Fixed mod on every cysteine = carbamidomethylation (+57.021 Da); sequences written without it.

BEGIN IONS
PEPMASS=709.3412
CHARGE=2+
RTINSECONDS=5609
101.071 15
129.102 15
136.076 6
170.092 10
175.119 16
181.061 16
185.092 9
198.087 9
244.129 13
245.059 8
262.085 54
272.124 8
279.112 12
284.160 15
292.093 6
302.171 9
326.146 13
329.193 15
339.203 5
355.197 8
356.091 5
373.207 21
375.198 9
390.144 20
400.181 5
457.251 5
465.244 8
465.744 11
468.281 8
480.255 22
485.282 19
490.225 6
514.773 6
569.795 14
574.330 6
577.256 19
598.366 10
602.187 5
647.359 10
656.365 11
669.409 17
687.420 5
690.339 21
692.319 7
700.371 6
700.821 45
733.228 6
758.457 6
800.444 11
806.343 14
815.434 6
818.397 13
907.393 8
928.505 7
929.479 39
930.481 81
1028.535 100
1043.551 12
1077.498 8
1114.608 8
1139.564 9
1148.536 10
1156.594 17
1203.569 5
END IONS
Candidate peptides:
#1 NM[Oxidation]QPLQLSDAER (prob. 0.99)
Theoretical neutral mass: 1416.6667 Da; Precursor error: +0.8 ppm; Share of listed intensity explained: 42%; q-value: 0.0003; Observed mass: 1416.668 Da
Annotated peaks: y1 at 175.119; y3 at 375.198; y4 at 490.225; y5 at 577.256; y6 at 690.339; y7 at 818.397; y9 at 1028.535; y9^2 at 514.773; y10 at 1156.594; b2 at 262.085; b3 at 390.144; y10-NH3 at 1139.564; y10-H2O^2 at 569.795; b2-CH4SO at 198.087; b2-NH3 at 245.059; b3-CH4SO at 326.146; prec-NH3^2 at 700.821; int(QPL) at 339.203; Imm-Q at 101.071

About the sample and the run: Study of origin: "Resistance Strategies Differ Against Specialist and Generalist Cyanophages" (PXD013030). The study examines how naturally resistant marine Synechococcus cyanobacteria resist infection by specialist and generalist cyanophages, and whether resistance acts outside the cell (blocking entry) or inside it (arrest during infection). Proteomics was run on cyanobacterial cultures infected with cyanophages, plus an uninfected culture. Digestion: trypsin. Acquisition details: instrument Q Exactive, fragmentation HCD.